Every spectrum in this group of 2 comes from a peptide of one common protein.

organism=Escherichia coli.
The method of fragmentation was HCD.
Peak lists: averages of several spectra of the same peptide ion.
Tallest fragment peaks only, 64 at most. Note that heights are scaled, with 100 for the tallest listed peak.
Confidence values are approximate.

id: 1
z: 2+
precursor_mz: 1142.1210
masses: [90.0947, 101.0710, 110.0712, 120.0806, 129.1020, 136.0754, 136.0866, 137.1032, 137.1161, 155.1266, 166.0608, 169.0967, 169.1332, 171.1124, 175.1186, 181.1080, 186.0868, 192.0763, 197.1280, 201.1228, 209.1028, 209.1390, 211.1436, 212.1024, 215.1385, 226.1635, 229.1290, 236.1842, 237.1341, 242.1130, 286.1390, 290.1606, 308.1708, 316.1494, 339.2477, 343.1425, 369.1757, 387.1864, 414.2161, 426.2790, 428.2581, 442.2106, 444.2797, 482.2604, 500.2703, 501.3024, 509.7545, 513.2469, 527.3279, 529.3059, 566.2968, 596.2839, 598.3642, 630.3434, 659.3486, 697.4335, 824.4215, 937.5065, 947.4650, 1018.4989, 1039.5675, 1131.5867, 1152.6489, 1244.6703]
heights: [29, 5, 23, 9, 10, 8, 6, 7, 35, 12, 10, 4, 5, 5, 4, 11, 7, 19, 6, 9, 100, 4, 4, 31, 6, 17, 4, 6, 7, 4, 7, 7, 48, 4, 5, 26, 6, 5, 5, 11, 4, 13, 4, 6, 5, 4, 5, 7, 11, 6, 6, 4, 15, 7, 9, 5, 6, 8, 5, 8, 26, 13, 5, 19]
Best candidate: AHVK[+8.0142]GESTEALLPNMVATSLAK[+8.0142]
Probability correct: 99%
Fragment annotation: 155.1266: y1, 226.1635: y2, 339.2477: y3, 426.2790: y4, 527.3279: y5, 598.3642: y6, 697.4335: y7, 1039.5675: y10, 1152.6489: y11, 209.1028: b2, 308.1708: b3, 444.2797: b4, 501.3024: b5, 630.3434: b6, 947.4650: b9, 1018.4989: b10, 1131.5867: b11, 566.2968: b11^2, 1244.6703: b12, 137.1161: y1-H2O, 209.1390: y2-NH3, 290.1606: b3-H2O, 181.1080: a2, 171.1124: int(VA), 201.1228: int(SL), 211.1436: int(LP), 212.1024: int(PN), 236.1842: int(VK[+8.0142]), 237.1341: int(HV), 343.1425: int(PNM), 442.2106: int(PNMV), 513.2469: int(PNMVA), 110.0712: imm(H)

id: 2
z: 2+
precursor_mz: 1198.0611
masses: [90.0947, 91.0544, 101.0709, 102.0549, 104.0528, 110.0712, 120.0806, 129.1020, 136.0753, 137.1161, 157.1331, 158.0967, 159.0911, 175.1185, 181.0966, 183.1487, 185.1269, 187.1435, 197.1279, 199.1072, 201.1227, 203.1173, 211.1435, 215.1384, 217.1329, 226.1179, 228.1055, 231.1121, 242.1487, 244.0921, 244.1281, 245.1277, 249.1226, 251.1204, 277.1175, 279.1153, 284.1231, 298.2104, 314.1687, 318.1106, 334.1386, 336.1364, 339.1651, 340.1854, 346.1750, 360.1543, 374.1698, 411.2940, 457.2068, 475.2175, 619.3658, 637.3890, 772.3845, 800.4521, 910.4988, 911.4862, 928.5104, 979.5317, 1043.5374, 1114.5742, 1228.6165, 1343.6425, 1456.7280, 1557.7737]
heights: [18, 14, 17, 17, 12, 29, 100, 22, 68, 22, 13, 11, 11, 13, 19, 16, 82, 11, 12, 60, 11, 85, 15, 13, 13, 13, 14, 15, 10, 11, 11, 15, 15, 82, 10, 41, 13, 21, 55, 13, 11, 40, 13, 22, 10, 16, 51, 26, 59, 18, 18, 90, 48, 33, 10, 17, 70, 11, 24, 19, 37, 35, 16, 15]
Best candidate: FMGEPEFTIDNADQYPEILR[+10.0083]
Probability correct: 99%
Fragment annotation: 185.1269: y1, 298.2104: y2, 411.2940: y3, 637.3890: y5, 800.4521: y6, 928.5104: y7, 1043.5374: y8, 1114.5742: y9, 1228.6165: y10, 1343.6425: y11, 1456.7280: y12, 1557.7737: y13, 279.1153: b2, 336.1364: b3, 910.4988: y7-H2O, 911.4862: y7-NH3, 251.1204: a2, 187.1435: int(TI-CO), 197.1279: int(TI-H2O), 215.1384: int(TI), 231.1121: int(FT-H2O), 244.0921: int(DQ), 249.1226: int(FT), 277.1175: int(EF), 284.1231: int(GEP), 318.1106: int(MGE), 340.1854: int(PEI), 374.1698: int(PEF), 475.2175: int(PEFT), 101.0709: imm(Q), 102.0549: imm(E), 104.0528: imm(M), 120.0806: imm(F), 136.0753: imm(Y)

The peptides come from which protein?
Glycine--tRNA ligase beta subunit (glyS, P00961).

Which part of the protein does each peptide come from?
AHVKGESTEALLPNMVATSLAK (120-141), FMGEPEFTIDNADQYPEILR (191-210).

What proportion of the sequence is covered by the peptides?
Coverage = 42/689 residues = 6%.